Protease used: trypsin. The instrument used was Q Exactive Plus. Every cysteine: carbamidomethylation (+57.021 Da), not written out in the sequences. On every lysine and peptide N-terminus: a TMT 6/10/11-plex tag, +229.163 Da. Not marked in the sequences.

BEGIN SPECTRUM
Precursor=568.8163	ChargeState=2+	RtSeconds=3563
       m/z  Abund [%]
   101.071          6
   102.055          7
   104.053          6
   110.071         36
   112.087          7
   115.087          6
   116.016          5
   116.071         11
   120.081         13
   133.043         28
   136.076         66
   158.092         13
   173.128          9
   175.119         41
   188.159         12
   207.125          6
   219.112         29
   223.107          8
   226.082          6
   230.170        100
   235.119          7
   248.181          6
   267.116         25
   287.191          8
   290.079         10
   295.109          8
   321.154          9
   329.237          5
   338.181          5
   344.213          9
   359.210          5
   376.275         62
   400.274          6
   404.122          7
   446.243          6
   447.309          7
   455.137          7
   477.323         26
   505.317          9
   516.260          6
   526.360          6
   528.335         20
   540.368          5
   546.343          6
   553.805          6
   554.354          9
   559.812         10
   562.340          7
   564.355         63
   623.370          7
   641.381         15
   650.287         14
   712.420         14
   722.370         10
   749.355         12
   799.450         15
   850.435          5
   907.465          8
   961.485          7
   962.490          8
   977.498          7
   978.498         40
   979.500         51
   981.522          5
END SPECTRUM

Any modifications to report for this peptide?
None.

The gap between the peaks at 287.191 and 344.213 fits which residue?
The observed gap, 57.022, agrees with the residue mass of glycine (G), 57.021.

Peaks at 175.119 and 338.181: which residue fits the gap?
For a gap of 163.062, the match is tyrosine (Y), with residue mass 163.063.

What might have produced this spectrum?
GGPLSASYR - 0.99

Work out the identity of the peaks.
112.087 imm R-NH3, 136.076 imm Y, 158.092 y1-NH3, 175.119 y1, 230.170 cleaved tag, 287.191 b1, 321.154 y2-NH3, 338.181 y2, 344.213 b2, 554.354 b4, 559.812 precursor-H2O²⁺, 623.370 b5-H2O, 641.381 b5, 712.420 b6, 799.450 b7, 850.435 y8

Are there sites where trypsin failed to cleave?
No.

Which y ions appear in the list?
y1, y2 and y8.